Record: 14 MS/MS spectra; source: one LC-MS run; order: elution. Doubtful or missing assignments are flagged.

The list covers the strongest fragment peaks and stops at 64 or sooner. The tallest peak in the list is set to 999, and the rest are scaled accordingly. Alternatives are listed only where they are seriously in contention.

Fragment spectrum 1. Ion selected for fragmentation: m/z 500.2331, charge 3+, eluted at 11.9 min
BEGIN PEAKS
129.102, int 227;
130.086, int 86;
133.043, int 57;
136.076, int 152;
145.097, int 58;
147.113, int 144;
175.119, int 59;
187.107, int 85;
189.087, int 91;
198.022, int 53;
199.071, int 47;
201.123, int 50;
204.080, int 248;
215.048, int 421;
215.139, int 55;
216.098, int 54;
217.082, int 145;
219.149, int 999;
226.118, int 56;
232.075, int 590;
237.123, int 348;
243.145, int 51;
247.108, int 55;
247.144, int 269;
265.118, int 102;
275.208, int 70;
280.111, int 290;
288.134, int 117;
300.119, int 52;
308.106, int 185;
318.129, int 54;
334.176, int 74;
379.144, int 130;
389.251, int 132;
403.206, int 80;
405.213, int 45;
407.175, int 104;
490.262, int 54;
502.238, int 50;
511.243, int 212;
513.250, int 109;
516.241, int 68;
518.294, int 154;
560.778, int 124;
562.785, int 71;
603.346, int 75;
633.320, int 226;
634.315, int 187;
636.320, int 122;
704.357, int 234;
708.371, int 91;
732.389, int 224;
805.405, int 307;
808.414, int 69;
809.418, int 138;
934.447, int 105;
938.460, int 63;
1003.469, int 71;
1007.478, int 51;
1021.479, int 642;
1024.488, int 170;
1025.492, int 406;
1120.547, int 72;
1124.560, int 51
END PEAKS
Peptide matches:
- AC(+57.02)FVSETADENKK (prob. 0.99)
Formula: C62H99N17O24S; Precursor neutral mass: 1497.677 Da
Labelled peaks: y9 (1021.479) | b2 (232.075) | y7 (805.405) | a2 (204.080) | y6 (704.357) | y1-H2O (129.102) | y5 (633.320) | y9²⁺ (511.243) | y11²⁺ (634.315) | y4 (518.294) | y1 (147.113) | y3 (389.251) | b3 (379.144) | y10²⁺ (560.778) | y8 (934.447) | int(C(+57.02)FV) (407.175) | y1-NH3 (130.086) | y7²⁺ (403.206) | int(FVS) (334.176) | y10 (1120.547) | y9-H2O (1003.469) | y2 (275.208) | immonium C(cam) (133.043) | int(SET) (318.129) | int(SET-H2O) (300.119) | y9-H2O²⁺ (502.238)

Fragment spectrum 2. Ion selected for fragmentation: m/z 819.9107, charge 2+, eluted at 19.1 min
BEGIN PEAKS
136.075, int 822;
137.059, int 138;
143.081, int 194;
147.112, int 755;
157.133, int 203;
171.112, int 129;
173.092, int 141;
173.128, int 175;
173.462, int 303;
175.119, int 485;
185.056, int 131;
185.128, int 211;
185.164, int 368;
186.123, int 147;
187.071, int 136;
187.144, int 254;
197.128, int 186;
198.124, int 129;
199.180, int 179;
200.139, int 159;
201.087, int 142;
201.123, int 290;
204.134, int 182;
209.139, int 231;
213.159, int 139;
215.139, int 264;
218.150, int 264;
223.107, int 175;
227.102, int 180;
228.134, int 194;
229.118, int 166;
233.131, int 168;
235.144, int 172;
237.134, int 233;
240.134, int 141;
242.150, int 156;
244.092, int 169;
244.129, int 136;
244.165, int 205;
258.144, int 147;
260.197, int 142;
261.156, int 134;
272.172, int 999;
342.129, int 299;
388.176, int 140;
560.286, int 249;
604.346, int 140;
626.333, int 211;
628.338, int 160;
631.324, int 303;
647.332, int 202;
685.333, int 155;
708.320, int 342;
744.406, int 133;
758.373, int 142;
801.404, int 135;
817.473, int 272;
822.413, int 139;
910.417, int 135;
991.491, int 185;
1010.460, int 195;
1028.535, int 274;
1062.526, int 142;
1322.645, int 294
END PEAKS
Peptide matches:
- KSTPYAAQMAAETAAK (prob. 0.90)
Formula: C70H115N19O24S; Precursor neutral mass: 1637.807 Da
Labelled peaks: immonium Y (136.075) | y1 (147.112) | y13 (1322.645) | y2-NH3 (201.123) | y2 (218.150) | y10 (991.491) | y2-H2O (200.139) | y11 (1062.526) | b2-H2O (198.124)

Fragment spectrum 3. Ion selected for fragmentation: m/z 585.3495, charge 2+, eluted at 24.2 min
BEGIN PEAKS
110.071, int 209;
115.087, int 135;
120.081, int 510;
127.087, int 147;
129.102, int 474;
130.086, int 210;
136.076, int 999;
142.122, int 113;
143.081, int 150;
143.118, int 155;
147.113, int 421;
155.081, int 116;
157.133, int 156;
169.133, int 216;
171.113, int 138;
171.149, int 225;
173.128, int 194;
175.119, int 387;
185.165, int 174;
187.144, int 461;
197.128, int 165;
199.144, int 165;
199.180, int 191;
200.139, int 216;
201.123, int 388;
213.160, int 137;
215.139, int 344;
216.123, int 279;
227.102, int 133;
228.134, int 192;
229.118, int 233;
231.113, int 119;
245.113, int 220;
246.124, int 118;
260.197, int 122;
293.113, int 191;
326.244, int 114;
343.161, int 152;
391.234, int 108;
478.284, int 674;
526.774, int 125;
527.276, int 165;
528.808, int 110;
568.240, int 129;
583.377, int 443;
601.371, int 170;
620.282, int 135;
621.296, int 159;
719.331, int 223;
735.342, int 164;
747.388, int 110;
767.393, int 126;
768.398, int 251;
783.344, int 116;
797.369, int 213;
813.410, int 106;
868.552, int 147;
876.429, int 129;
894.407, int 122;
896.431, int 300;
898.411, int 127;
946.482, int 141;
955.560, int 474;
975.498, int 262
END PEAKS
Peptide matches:
- ITPEKPLPFK (prob. 0.98)
Formula: C57H92N12O14; Precursor neutral mass: 1168.684 Da
Labelled peaks: y8²⁺ (478.284) | immonium F (120.081) | y1-H2O (129.102) | y8 (955.560) | a2 (187.144) | y1 (147.113) | b2 (215.139) | y1-NH3 (130.086) | y5 (601.371) | b2-H2O (197.128) | y9²⁺ (528.808) | y3 (391.234)

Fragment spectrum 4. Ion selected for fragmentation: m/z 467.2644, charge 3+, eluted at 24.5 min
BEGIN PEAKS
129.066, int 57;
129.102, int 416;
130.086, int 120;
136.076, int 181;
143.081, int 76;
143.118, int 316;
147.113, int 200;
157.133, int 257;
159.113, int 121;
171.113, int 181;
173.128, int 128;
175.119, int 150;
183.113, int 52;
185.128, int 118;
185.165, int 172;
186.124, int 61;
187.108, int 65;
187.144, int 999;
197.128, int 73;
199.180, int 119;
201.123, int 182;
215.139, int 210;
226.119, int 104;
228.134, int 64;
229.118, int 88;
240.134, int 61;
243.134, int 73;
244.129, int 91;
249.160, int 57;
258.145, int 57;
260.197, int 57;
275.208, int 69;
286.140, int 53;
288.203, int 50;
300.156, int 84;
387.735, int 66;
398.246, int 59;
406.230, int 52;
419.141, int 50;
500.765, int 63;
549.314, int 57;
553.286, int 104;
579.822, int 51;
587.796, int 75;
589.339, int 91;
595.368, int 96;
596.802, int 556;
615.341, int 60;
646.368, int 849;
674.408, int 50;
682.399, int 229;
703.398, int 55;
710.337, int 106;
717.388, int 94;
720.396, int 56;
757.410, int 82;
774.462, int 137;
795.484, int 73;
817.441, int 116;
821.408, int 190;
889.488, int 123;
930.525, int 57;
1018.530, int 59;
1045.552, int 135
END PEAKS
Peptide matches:
- VAALDLNEEAVKK (prob. 0.99)
Formula: C61H106N16O21; Precursor neutral mass: 1398.771 Da
Labelled peaks: y1-H2O (129.102) | a2 (143.118) | y1 (147.113) | b2 (171.113) | y9 (1045.552) | y1-NH3 (130.086) | y7 (817.441) | y2 (275.208) | y11²⁺ (615.341) | y8 (930.525) | y6 (703.398) | y10²⁺ (579.822)

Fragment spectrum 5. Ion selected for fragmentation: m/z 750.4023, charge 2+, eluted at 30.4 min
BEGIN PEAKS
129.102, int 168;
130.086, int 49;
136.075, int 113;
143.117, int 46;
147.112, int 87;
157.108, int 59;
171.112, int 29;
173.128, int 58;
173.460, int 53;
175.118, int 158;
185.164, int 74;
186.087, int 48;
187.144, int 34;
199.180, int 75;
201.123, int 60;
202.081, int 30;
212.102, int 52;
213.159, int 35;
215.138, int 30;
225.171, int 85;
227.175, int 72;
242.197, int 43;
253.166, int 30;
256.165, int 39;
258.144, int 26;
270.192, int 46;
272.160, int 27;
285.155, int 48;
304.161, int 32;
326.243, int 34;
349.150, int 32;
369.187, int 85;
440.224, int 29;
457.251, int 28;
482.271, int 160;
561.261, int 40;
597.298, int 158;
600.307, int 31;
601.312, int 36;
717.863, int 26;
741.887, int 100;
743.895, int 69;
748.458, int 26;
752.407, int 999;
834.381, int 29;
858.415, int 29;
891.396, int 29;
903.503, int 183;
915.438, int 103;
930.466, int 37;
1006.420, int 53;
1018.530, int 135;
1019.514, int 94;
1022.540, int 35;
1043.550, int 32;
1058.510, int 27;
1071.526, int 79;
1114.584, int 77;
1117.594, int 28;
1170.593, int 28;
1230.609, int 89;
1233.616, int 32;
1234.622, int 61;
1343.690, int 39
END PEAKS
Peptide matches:
- RIPDDAYVIAPNR (prob. 0.99)
Formula: C66H106N20O20; Precursor neutral mass: 1498.790 Da
Labelled peaks: y8 (903.503) | b4 (482.271) | y1 (175.118) | b5 (597.298) | y9 (1018.530) | immonium Y (136.075) | precursor-NH3²⁺ (741.887) | y11 (1230.609) | y3-NH3 (369.187) | b10 (1114.584) | y1-H2O (157.108) | b2 (270.192) | a2 (242.197) | y12 (1343.690) | b8 (930.466) | b9 (1043.550) | b2-NH3 (253.166) | y4-NH3 (440.224) | y4 (457.251)

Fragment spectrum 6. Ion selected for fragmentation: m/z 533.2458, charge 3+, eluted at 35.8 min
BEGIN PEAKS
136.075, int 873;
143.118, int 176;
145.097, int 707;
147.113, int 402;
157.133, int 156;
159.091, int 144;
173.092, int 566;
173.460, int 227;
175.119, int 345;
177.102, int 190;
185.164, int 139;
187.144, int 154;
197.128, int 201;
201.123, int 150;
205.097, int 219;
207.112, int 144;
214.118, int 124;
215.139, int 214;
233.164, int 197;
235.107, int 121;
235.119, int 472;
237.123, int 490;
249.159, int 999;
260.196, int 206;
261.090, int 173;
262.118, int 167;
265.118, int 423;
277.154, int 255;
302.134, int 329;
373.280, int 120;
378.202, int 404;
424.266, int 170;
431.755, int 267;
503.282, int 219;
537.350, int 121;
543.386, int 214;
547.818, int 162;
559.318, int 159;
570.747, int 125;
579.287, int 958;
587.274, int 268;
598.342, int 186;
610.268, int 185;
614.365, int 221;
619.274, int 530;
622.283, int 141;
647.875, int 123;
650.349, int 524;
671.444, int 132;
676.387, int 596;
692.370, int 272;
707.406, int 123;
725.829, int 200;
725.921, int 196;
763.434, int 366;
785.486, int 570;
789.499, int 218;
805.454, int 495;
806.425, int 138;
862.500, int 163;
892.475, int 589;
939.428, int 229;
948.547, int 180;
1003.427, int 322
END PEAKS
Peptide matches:
- FGGVPHSGFGM(+15.99)GFER (prob. 0.90)
Formula: C72H100N20O20S; Precursor neutral mass: 1596.716 Da
Labelled peaks: y11²⁺ (619.274) | y1 (175.119) | y9 (1003.427) | y11-CH4SO²⁺ (587.274) | y9-CH4SO (939.428) | b2 (205.097) | y14²⁺ (725.829) | a2 (177.102) | y11-H2O²⁺ (610.268) | b3 (262.118) | y10²⁺ (570.747)

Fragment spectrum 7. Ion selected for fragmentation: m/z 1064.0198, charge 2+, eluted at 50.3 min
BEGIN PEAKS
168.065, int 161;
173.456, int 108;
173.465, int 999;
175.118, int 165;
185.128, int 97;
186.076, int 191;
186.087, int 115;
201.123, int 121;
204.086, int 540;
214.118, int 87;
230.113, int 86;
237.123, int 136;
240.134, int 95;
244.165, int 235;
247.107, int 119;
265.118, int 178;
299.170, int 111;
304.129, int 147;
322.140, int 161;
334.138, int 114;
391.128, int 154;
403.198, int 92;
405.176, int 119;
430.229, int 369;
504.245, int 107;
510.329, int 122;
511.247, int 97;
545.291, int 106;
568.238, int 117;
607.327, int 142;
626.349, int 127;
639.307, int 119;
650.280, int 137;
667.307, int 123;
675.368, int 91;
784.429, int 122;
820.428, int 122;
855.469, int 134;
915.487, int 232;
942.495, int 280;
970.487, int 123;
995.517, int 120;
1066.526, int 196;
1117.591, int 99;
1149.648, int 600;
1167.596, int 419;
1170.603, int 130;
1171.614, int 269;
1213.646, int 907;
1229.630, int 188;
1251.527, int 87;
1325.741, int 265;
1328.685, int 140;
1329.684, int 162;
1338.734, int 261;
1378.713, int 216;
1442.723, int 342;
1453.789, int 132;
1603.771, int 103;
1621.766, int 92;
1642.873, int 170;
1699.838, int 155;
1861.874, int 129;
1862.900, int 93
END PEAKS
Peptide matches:
- YTYGTVNDPPLM(+15.99)TIAETPK (prob. 0.90)
Formula: C95H147N21O32S; Precursor neutral mass: 2126.025 Da
Labelled peaks: y11 (1213.646) | y11-CH4SO (1149.648) | y13 (1442.723) | y2 (244.165) | y13-CH4SO (1378.713) | b2 (265.118) | y12 iso1 (1329.684) | int(TYG) (322.140) | y16 (1699.838) | int(TYG-H2O) (304.129) | y11²⁺ (607.327) | y12 (1328.685) | a2 (237.123) | b6-H2O (667.307) | b2-H2O (247.107) | b5-H2O (568.238) | y5 (545.291) | y17 (1862.900)

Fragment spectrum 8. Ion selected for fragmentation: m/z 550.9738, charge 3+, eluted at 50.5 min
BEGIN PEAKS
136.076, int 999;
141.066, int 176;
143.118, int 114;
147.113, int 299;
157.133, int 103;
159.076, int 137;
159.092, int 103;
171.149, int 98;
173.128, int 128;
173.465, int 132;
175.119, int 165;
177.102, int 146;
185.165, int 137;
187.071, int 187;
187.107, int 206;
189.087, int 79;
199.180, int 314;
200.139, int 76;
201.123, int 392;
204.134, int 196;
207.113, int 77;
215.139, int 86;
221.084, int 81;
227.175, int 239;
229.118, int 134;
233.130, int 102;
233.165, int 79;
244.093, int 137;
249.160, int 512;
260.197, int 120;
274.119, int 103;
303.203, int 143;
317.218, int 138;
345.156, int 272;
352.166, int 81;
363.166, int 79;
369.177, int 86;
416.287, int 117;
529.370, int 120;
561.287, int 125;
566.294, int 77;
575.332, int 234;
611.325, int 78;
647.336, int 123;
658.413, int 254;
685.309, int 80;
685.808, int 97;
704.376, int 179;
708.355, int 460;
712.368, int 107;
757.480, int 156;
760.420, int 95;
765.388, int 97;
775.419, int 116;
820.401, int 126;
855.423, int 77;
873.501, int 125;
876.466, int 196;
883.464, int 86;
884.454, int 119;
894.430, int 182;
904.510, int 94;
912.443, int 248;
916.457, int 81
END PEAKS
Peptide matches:
- GTLHINEEVEIVGIK (prob. 0.99)
Formula: C73H123N19O24; Precursor neutral mass: 1649.900 Da
Labelled peaks: y1 (147.113) | y6 (658.413) | b8 (894.430) | b2-H2O (141.066) | y7 (757.480) | y3 (317.218) | b2 (159.076) | y5 (529.370) | y2 (260.197) | y4 (416.287) | b7 (765.388)
Another precursor seems to contribute: ADGFFDELGK (2+, m/z 549.76): b2 (187.071) | y2 (204.134) | b3 (244.093) | y5 (561.287) | y6 (708.355) | y7 (855.423) | y8 (912.443)

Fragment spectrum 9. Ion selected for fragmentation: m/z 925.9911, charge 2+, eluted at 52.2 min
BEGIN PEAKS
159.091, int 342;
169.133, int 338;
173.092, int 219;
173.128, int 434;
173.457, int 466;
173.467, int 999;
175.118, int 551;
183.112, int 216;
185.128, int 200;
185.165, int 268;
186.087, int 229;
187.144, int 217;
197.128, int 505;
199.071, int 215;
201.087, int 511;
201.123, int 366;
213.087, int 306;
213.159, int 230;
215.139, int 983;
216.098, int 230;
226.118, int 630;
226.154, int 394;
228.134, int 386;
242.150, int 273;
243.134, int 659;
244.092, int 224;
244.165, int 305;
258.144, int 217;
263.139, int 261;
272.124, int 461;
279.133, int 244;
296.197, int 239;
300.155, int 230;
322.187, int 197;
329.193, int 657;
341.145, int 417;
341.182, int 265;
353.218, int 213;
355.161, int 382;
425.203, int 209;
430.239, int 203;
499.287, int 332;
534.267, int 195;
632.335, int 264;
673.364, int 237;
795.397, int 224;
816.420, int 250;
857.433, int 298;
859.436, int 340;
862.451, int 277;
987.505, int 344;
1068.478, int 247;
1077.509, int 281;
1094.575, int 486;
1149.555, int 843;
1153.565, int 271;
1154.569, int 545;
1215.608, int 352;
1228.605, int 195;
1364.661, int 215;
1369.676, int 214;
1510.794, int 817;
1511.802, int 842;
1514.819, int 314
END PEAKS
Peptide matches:
- DPKPVVEVQWPLNSSR (prob. 0.90)
Formula: C83H131N23O25; Precursor neutral mass: 1849.968 Da
Labelled peaks: y13 iso1 (1511.802) | y13 (1510.794) | y1 (175.118) | y10 (1215.608) | y8 (987.505) | immonium W (159.091) | y7 (859.436) | b2 (213.087) | b3 (341.182) | y6 (673.364)

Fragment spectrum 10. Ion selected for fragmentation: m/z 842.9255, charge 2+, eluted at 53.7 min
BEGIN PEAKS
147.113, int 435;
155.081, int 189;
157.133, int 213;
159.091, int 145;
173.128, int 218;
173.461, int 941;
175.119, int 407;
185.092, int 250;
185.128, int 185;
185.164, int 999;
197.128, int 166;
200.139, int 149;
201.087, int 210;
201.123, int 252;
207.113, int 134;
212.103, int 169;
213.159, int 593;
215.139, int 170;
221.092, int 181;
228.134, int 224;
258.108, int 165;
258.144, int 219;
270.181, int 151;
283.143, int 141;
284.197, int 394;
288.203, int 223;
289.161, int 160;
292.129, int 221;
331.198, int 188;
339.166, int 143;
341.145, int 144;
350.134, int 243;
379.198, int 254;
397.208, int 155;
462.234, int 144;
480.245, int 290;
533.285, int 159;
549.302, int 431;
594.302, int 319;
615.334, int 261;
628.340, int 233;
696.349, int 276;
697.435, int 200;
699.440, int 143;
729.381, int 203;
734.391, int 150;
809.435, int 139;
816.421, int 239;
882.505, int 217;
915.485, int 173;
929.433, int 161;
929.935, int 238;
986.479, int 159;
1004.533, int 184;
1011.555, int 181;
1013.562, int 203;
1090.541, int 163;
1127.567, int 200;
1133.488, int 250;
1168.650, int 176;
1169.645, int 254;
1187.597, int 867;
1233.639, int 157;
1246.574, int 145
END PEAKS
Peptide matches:
- (-17.03)-QIATTPSGHIYGMLGR (prob. 0.90)
Formula: C74H117N21O22S; Precursor neutral mass: 1683.836 Da
Labelled peaks: y11 (1187.597) | y1 (175.119) | y11²⁺ (594.302) | b5-H2O (480.245) | y6 (696.349) | b4-H2O (379.198) | a2 (197.128) | y10 (1090.541) | y5 (533.285) | y9-NH3 (986.479) | b4 (397.208) | y7 (809.435) | b2-H2O (207.113)

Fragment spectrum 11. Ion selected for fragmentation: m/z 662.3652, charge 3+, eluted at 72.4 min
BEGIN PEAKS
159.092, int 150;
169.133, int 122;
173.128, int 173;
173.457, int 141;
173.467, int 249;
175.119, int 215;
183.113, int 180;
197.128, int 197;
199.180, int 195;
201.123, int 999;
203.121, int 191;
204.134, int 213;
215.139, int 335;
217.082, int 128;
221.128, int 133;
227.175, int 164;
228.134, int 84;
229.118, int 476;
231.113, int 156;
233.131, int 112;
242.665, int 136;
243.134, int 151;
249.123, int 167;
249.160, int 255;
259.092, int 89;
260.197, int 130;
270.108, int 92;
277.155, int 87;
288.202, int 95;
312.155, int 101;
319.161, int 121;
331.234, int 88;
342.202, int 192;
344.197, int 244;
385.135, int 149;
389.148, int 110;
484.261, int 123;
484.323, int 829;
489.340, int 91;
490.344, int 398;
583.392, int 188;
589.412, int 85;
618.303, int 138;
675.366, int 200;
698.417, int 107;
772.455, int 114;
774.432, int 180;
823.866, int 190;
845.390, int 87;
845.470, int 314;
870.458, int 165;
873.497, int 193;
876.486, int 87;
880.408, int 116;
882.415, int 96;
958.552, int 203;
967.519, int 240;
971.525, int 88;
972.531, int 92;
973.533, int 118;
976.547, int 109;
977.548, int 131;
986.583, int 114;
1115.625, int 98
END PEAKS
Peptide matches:
- EIIDASQLELTENVVAIK (prob. 0.90)
Formula: C87H149N21O31; Precursor neutral mass: 1984.074 Da
Labelled peaks: a2 (215.139) | y8 (873.497) | b8 (870.458) | b2 (243.134) | y2 (260.197) | y7 (772.455) | y9 (986.583) | y10 (1115.625) | y3 (331.234)

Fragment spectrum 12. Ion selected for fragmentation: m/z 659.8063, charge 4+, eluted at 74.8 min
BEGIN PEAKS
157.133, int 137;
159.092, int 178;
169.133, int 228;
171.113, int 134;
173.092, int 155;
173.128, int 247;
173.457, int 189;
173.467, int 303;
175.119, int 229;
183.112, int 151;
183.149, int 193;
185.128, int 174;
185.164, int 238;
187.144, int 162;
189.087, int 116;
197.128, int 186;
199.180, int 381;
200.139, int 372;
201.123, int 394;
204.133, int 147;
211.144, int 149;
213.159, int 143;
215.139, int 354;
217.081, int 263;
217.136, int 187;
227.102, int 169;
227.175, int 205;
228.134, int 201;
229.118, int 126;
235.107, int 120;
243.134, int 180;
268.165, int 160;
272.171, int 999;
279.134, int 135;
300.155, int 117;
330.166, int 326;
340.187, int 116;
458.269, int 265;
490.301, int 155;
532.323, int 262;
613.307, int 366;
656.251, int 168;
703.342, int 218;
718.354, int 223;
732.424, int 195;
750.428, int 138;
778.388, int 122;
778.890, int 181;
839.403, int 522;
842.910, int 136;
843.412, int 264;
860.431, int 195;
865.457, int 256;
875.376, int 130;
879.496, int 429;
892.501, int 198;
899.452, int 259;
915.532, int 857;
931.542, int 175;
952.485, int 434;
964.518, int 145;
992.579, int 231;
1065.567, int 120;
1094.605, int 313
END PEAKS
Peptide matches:
- IAC(+57.02)DLVDEGMRTEEEAVAM(+15.99)IDPR (prob. 0.60)
Precursor neutral mass: 2635.196 Da
Labelled peaks: y2 (272.171) | y1 (175.119) | y6 (718.354) | b2 (185.128) | a2 (157.133)

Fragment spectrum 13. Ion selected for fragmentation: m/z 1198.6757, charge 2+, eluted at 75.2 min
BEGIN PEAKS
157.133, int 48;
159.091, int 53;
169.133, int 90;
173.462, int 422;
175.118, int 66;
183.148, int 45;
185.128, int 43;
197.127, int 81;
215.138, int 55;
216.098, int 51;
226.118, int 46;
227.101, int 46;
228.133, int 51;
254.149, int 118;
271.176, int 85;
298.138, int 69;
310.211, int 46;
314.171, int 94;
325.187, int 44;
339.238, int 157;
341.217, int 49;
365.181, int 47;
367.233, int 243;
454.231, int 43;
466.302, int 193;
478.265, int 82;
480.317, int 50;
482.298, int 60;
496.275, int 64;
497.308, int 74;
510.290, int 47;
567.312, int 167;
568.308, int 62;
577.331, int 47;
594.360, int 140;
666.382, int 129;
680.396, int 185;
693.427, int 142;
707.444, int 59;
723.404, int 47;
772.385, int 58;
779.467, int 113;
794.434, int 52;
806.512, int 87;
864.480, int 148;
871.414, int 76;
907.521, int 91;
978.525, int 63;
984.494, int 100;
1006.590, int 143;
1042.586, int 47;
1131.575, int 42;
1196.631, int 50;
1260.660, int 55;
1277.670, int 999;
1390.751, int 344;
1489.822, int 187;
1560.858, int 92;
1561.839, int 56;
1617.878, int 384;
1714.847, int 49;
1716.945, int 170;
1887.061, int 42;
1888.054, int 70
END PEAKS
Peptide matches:
- VAEPIGVVAAVIPTTNPTSTAIFK (prob. 0.90)
Formula: C110H182N26O33; Precursor neutral mass: 2395.337 Da
Labelled peaks: y12 (1277.670) | y13 (1390.751) | int(PIGV) (367.233) | int(PIGVV) (466.302) | y14 (1489.822) | b6 (567.312) | y8 (864.480) | b11 (1006.590) | b7 (666.382) | y15 (1560.858) | b10 (907.521) | y19 iso1 (1888.054) | int(AEP) (298.138) | y9 (978.525) | a5 (482.298) | int(VVAA) (341.217) | b5 (510.290) | int(VIP) (310.211) | y19 (1887.061)

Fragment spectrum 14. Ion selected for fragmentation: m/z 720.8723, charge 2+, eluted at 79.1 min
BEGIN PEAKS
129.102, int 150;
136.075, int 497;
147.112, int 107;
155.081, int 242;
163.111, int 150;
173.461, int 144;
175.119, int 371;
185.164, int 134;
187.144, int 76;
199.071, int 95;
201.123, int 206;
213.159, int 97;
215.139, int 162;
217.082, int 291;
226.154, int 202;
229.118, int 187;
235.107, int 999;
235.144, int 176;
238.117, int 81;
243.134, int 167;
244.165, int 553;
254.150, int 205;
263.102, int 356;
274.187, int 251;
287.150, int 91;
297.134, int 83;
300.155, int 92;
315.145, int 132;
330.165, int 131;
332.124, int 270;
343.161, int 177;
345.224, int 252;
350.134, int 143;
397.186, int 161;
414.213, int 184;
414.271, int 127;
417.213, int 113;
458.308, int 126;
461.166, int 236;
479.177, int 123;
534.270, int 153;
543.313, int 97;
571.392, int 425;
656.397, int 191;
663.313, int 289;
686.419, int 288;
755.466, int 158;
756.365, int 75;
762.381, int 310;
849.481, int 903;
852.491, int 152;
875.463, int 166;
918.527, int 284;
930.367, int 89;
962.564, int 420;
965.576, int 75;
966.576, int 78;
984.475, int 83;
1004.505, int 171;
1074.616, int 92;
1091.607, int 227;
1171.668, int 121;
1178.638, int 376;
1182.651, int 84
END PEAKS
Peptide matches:
- DFSEIYDLLAVR (prob. 0.99)
Formula: C66H101N15O21; Precursor neutral mass: 1439.730 Da
Labelled peaks: a2 (235.107) | y7 (849.481) | immonium Y (136.075) | y5 (571.392) | y8 (962.564) | y10 (1178.638) | y1 (175.119) | b2 (263.102) | int(SE) (217.082) | y6 (686.419) | b3-H2O (332.124) | y3 (345.224) | y2 (274.187) | b4-H2O (461.166) | y9 (1091.607) | int(DL-CO) (201.123) | int(DL) (229.118) | int(EI) (243.134) | int(EI-CO) (215.139) | b3 (350.134) | int(SEI) (330.165) | y4 (458.308) | b4 (479.177) | int(SE-H2O) (199.071)

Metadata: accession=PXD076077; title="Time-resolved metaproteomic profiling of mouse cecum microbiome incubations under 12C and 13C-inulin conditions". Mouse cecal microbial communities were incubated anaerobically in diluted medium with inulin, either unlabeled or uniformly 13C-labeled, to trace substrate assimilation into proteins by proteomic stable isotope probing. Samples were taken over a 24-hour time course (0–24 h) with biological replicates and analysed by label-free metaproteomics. The protease here was trypsin. Spectra were recorded on Orbitrap Fusion using HCD fragmentation.